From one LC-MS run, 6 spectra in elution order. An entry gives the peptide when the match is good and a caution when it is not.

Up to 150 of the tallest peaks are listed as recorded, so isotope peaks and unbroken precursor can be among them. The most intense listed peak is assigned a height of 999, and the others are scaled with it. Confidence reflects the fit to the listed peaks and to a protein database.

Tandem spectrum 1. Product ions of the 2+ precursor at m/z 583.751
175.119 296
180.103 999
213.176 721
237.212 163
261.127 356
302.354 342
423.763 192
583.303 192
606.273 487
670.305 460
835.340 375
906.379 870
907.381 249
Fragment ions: {"175.119": "y(1)", "606.273": "y(5)", "835.340": "y(7)", "906.379": "y(8)", "261.127": "b(2)", "907.381": "y(8) isotope"}
Best hit: IM(+15.99)ANDGC(+57.02)VDR
Confidence: 90%
Runners-up: none found
Elemental formula: C44H75N15O18S2
Bonds covered: 4 of 9
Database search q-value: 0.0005
Protein's organism: Saccharomyces cerevisiae

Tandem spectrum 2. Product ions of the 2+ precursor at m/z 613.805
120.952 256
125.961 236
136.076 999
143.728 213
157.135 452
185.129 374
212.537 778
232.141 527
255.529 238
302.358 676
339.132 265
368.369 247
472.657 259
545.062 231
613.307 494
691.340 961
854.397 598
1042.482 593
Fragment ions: {"691.340": "y(6)", "854.397": "y(7)", "1042.482": "y(9)", "185.129": "b(2)", "157.135": "a(2)", "136.076": "Imm-Y"}
Best hit: LASTYSIDNSR
Confidence: 90%
Runners-up: none found
Elemental formula: C51H83N15O20
Bonds covered: 3 of 10
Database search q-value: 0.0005
Protein's organism: Saccharomyces cerevisiae

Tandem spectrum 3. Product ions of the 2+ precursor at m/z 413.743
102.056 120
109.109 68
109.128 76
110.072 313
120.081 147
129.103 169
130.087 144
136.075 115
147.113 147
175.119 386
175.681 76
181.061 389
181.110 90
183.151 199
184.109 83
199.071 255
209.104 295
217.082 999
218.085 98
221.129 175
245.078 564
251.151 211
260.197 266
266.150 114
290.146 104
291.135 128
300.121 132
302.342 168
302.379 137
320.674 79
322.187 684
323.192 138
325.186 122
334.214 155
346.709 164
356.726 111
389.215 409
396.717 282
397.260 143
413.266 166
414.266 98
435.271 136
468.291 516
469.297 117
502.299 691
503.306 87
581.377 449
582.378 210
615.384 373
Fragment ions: {"175.119": "y(1)", "290.146": "y(2)", "389.215": "y(3)", "502.299": "y(4)", "615.384": "y(5)", "356.726": "y(6)++", "325.186": "b(3)", "184.109": "a(2)", "503.306": "y(4) isotope"}
Best hit: NPLLVDR
Confidence: 99%
Runners-up: none found
Elemental formula: C36H63N11O11
Bonds covered: 6 of 6
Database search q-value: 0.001
Protein's organism: Saccharomyces cerevisiae

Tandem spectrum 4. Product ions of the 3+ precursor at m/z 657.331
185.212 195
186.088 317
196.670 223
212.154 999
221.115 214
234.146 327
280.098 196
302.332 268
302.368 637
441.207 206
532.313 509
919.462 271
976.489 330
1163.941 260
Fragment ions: {"234.146": "y(2)", "532.313": "y(5)", "919.462": "y(8)", "976.489": "y(9)", "441.207": "b(8)++"}
Best hit: LVNHDNTSLGNC(+57.02)IGQLSK
Confidence: 90%
Runners-up: none found
Elemental formula: C81H136N26O29S
Bonds covered: 5 of 17
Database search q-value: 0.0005
Protein's organism: Saccharomyces cerevisiae

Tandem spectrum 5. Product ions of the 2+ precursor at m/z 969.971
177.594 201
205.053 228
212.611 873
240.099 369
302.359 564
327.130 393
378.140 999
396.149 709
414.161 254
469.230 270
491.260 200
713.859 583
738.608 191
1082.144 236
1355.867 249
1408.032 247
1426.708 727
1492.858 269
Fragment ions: {"1426.708": "y(11)", "713.859": "y(11)++", "240.099": "b(2)", "327.130": "b(3)", "414.161": "b(4)", "396.149": "b(4)-H2O", "469.230": "int(PLEE)"}
Best hit: (-17.03)-QQSSVPLEEKYEYVEK
Confidence: 90%
Runners-up: none found
Elemental formula: C87H131N19O31
Bonds covered: 4 of 15
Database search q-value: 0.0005
Protein's organism: Saccharomyces cerevisiae

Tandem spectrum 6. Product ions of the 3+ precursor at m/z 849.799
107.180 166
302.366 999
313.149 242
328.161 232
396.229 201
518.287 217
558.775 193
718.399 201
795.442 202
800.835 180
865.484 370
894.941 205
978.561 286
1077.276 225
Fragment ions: {"518.287": "y(5)", "718.399": "y(7)", "865.484": "y(8)", "978.561": "y(9)", "328.161": "b(3)", "313.149": "int(PSQ)"}
Best hit: VNNIIEFSPSQINLLFSIVANSK
Confidence: 60%
Runners-up: another sequence or form [40%]

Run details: organism=Saccharomyces cerevisiae. Complexome profiling of yeast mitochondria: digitonin-solubilised mitochondrial protein assemblies were separated by blue native gel electrophoresis, the gel lane was cryo-sliced into 0.3 mm slices and each slice was analysed by quantitative LC-MS to build abundance-mass profiles for the mitochondrial proteome. The profiles were used to find assemblies and quality-control factors at the protein import gate. Mitochondria (1 mg) isolated by differential centrifugation, solubilised in 1% digitonin, separated by blue native gradient PAGE, cryo-sliced (300 µm); slices digested and analysed by LC-MS/MS on an Orbitrap Exploris 480. Sample conditions: material: isolated mitochondria; extract: digitonin-solubilised protein complexes, blue native gel slice; fraction: gel slice 113. Proteins were subjected to digestion with trypsin. Instrument | Orbitrap Exploris 480.